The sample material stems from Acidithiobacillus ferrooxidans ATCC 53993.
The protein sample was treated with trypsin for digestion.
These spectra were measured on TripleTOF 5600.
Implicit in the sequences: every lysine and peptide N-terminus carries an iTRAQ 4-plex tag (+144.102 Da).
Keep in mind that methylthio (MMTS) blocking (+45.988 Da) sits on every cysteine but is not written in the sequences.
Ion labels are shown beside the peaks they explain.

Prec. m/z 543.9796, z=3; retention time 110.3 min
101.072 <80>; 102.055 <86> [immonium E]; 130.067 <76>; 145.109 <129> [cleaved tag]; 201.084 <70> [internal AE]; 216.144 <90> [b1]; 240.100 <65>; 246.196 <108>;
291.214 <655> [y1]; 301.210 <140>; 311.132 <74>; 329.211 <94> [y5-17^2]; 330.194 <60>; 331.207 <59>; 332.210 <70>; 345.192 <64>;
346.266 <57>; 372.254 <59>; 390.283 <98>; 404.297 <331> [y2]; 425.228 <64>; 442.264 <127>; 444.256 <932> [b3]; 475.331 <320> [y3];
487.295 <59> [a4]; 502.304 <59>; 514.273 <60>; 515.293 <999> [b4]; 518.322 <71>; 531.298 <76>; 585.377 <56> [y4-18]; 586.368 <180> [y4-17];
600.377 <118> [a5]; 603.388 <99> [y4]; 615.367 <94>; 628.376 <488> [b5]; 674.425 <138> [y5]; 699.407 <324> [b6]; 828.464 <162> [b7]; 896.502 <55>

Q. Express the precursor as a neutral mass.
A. It comes to 1628.917 Da, via (m/z − 1.00728) × 3.

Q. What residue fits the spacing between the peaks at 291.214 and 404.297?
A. Peak-to-peak difference 113.083; matches leucine or isoleucine (L/I), residue mass 113.084.

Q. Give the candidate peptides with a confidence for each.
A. ALDALAEQAQALK
Reliability: 0.99